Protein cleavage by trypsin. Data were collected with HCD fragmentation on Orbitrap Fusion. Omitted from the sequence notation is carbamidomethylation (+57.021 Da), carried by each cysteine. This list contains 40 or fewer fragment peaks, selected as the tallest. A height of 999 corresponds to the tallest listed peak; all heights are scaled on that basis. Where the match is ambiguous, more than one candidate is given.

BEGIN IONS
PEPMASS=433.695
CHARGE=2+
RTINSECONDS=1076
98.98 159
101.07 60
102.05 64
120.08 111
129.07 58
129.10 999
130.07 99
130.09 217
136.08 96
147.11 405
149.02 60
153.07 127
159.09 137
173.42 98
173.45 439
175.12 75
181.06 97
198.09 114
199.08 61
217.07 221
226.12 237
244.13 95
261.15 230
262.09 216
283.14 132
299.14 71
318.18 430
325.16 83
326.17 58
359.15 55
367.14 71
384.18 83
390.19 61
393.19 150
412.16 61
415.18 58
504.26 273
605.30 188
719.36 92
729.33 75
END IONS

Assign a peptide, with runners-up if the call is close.
M[Oxidation]NTWGNK - 0.99

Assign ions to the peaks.
129.10 -> y1-H2O; 130.09 -> y1-NH3; 147.11 -> y1; 159.09 -> immonium W; 198.09 -> b2-CH4SO; 244.13 -> y2-NH3; 261.15 -> y2; 262.09 -> b2; 318.18 -> y3; 504.26 -> y4; 605.30 -> y5; 719.36 -> y6